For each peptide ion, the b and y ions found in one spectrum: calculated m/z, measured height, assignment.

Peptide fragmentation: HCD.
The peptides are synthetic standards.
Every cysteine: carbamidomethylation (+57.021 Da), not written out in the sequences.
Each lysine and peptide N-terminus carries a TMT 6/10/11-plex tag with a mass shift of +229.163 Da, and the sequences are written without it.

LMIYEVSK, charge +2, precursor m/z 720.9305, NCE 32
343.254: 98% = b1
376.276: 47% = y1
463.308: 60% = y2
474.295: 100% = b2
562.376: 45% = y3
587.379: 75% = b3
691.419: 40% = y4
750.442: 39% = b4
854.482: 97% = y5
879.485: 58% = b5
967.566: 54% = y6
978.553: 37% = b6
1065.585: 20% = b7
1098.607: 75% = y7

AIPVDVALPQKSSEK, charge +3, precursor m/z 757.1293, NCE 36
301.207: 74% = b1
376.276: 13% = y1
414.291: 100% = b2
505.318: 3% = y2
518.824: 5% = y5++
592.350: 8% = y3
610.413: 5% = b4
631.379: 84% = y7++
679.382: 16% = y4
687.922: 18% = y8++
723.440: 11% = y9++
725.440: 45% = b5
772.974: 29% = y10++
796.003: 5% = b11++
824.508: 11% = b6
830.488: 8% = y11++
880.022: 3% = y12++
895.545: 26% = b7
928.548: 68% = y13++
947.556: 3% = b14++
985.090: 8% = y14++
1008.629: 16% = b8
1036.640: 5% = y5
1164.699: 3% = y6
1261.752: 45% = y7
1374.836: 5% = y8
1445.873: 5% = y9

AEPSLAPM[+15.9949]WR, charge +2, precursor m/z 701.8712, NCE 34
175.119: 29% = y1
301.207: 43% = b1
361.198: 13% = y2
430.250: 100% = b2
527.303: 3% = b3
605.286: 4% = y4
614.335: 13% = b4
676.324: 3% = y5
727.419: 29% = b5
798.456: 51% = b6
973.492: 12% = y8
1042.544: 2% = b8
1102.535: 2% = y9